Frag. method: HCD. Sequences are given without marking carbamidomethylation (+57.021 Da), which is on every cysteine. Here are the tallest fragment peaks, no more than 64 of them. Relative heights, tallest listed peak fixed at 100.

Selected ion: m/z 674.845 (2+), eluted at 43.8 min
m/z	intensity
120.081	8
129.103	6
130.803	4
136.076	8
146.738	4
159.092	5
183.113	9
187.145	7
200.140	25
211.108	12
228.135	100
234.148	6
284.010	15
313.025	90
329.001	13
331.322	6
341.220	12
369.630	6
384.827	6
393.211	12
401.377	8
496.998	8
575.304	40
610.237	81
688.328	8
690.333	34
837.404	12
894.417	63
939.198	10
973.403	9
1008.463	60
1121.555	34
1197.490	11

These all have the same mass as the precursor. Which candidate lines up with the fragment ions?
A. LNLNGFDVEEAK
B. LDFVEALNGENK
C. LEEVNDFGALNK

A - LNLNGFDVEEAK. b and y ion matches: 8 for A, 0 for B and 0 for C.

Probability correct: 0.99
Matched peaks:
120.081  Imm-F
129.103  y1-H2O+
200.140  a2+
211.108  b2-NH3+
228.135  b2+
341.220  b3+
575.304  y5+
690.333  y6+
837.404  y7+
894.417  y8+
1008.463  y9+
1121.555  y10+